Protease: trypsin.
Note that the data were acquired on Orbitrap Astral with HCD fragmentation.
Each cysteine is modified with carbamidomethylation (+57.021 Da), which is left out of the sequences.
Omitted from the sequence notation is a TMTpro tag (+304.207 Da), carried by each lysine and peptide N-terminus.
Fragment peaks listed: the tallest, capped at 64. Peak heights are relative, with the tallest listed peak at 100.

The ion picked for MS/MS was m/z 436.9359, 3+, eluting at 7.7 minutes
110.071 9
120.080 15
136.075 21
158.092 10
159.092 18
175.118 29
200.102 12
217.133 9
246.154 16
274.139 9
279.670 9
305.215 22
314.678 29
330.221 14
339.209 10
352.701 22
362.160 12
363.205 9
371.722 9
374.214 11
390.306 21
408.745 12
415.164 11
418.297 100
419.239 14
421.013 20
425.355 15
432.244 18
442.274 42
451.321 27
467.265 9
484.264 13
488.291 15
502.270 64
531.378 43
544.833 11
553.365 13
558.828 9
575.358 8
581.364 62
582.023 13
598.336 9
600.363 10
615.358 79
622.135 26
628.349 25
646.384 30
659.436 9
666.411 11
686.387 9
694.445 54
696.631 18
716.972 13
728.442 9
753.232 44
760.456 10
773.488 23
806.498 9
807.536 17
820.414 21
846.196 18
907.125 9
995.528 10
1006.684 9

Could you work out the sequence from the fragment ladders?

Converting the precursor at m/z 436.9359 (3+) to neutral mass gives 1307.786 Da.

y ladder (C-terminus first), start = water + proton (19.018):
y1 175.118: +156.100 = R
y2 246.154: +71.036 = A
y3 374.214: +128.060 = Q
y4 502.270: +128.056 = Q
y5 615.358: +113.088 = L/I
y6 728.442: +113.084 = L/I
Last y -> MH+ (whole peptide): 580.35 = tentatively L/I + Y, after taking off the terminal +304.21, order unknown

b series, N-terminal end first, starting from the mass of a proton (1.007):
b1 418.297: +417.290 = L/I with the terminal +304.21
b2 581.364: +163.067 = Y
b3 694.445: +113.081 = L/I
b4 807.536: +113.091 = L/I

We match the spectrum to LYILQQAR, calculated mass 1307.789 Da. These steps cannot tell L from I.

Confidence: 0.99
Fragment ions: {"y1": 175.118, "y2": 246.154, "y3": 374.214, "y4": 502.270, "y5": 615.358, "y6": 728.442, "b1": 418.297, "b2": 581.364, "b3": 694.445, "b4": 807.536, "y1-NH3": 158.092, "y4-H2O": 484.264, "y5-NH3": 598.336, "a1": 390.306, "a2": 553.365, "imm Y": 136.075, "tag ion": 305.215}